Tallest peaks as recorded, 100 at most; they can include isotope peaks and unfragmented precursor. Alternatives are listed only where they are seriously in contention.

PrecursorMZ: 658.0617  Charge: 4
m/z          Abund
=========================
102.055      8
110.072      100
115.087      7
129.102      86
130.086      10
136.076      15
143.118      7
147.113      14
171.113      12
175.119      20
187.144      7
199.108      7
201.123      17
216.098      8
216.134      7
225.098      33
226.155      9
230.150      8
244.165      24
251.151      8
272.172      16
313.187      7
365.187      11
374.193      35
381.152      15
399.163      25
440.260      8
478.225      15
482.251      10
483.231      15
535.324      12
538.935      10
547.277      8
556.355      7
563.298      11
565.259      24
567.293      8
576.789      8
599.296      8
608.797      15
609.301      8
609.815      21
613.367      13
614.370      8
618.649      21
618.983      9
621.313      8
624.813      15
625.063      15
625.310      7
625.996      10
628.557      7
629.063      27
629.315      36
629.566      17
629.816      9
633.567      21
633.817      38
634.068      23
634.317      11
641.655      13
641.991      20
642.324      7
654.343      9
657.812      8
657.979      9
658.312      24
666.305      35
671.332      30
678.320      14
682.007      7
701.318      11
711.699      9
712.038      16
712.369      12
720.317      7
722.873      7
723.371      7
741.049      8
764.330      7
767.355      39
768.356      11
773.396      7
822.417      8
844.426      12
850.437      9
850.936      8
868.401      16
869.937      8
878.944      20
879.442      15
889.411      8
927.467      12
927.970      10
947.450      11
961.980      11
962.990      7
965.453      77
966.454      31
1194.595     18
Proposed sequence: HSSSPLS[Phospho]PGGPTHLTKPTTTSSSER
P(correct): 95%
PTMs: phosphorylation on S7; Chemical formula: C106H174N33O43P; Matched intensity: 53%; Bond coverage: 17 of 24; Source protein: Nuclear receptor corepressor 2 (NCOR2, Q9Y618); Precursor neutral mass: 2628.218 Da
Annotation:
immonium E	102.055
immonium H	110.072
internal PT-CO	171.113
y_1	175.119
internal PT	199.108
b_2	225.098
internal KP	226.155
internal TK	230.150
internal HL	251.151
y_10+++	365.187
b_4-H2O	381.152
b_4	399.163
y_4	478.225
y_13+++	482.251
y_9++	483.231
y_10++	547.277
y_5	565.259
y_16+++	567.293
y_18+++	618.649
y_18+++ M+1	618.983
precursor-H3PO4++++	633.567
precursor-H3PO4++++ M+1	633.817
precursor-H3PO4++++ M+2	634.068
precursor-H3PO4++++ M+3	634.317
y_12++	654.343
y_6	666.305
b_7-H3PO4	678.320
y_13++	722.873
y_13++ M+1	723.371
y_7	767.355
y_7 M+1	768.356
y_14++	773.396
y_16++	850.437
y_16++ M+1	850.936
y_8	868.401
y_17-H2O++	869.937
y_17++	878.944
y_17++ M+1	879.442
b_10-H3PO4	889.411
y_18++	927.467
y_18++ M+1	927.970
y_9-H2O	947.450
y_19-H3PO4++	961.980
y_9	965.453
y_9 M+1	966.454
y_11	1194.595

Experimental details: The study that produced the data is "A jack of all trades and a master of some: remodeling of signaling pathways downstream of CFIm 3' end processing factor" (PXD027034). The sample originates from Homo sapiens. The sample: material: cultured cells (cell line). Spectrometer: Q Exactive HF.